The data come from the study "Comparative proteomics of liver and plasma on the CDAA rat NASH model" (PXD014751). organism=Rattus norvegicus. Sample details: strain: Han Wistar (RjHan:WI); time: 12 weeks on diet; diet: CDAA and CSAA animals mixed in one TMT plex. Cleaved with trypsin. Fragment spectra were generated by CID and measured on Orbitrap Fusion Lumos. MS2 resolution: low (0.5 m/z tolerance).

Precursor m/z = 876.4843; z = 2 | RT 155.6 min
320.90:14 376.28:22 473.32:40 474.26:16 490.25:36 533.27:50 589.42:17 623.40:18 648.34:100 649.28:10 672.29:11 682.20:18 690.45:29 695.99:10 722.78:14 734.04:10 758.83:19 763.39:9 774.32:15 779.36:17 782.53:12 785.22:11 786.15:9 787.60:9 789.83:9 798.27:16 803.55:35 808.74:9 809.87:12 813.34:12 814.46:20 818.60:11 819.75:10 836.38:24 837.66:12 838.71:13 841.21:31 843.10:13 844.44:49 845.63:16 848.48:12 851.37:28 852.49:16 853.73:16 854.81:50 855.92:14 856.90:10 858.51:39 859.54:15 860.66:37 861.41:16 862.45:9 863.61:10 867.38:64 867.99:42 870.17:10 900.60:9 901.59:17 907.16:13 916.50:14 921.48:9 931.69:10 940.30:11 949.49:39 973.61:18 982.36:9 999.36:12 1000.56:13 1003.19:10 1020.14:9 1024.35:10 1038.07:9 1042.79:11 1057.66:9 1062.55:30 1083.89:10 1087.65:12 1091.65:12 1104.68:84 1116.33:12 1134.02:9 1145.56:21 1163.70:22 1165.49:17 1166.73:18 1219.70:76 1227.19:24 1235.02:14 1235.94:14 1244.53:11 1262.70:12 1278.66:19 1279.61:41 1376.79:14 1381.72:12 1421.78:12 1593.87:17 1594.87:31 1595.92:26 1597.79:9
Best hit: [+229.1629]-TSDDMGLLTVNK[+229.1629]
ID confidence: 99%
Modifications: a TMT 6/10/11-plex tag on the N-terminus and a TMT 6/10/11-plex tag on K12
Calculated mass: 1750.9541 Da
Matched intensity: 41%
Protein's organism: Rattus norvegicus
Fragment assignments: 376.28 y1, 473.32 y2-NH3, 474.26 y2-NH3 isotope, 490.25 y2, 533.27 b3, 589.42 y3, 648.34 b4, 649.28 b4 isotope, 690.45 y4, 779.36 b5, 803.55 y5, 836.38 b6, 867.38 prec-H2O++, 916.50 y6, 921.48 a7, 949.49 b7, 973.61 y7, 1062.55 b8, 1087.65 y8-NH3, 1104.68 y8, 1145.56 b9-H2O, 1163.70 b9, 1219.70 y9, 1262.70 b10, 1376.79 b11, 1421.78 y11